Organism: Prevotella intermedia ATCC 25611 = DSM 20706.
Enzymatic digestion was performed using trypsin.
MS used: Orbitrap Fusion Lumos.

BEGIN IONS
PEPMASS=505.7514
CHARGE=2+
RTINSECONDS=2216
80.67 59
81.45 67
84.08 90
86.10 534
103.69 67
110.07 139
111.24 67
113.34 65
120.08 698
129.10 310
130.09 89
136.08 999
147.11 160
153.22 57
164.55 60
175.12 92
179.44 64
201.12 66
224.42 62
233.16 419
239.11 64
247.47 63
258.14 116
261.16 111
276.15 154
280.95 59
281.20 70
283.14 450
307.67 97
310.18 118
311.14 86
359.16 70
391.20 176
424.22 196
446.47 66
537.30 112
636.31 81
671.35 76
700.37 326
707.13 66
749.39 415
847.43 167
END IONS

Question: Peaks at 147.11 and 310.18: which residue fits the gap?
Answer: gap=163.07; residue=tyrosine (Y); residue mass=163.06

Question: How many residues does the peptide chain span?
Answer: It contains 7 residues.

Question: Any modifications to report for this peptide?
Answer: No modification to report.

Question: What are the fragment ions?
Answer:
84.08 imm. K-NH3
86.10 imm. L/I
120.08 imm. F
129.10 y1-H2O
130.09 y1-NH3
136.08 imm. Y
147.11 y1
283.14 a2
310.18 y2
311.14 b2
391.20 YIN internal
424.22 y3
537.30 y4
700.37 y5
847.43 y6

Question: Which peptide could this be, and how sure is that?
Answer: YFYINYK
Probability correct: 99%

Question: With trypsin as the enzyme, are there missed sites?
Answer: No site was missed.

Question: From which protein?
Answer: Hydrolase (CTM59_11390, A0A2M8M8C3), residues 575 to 581 (not unique: other genes encoding it, 12).

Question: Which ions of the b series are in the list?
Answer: b2.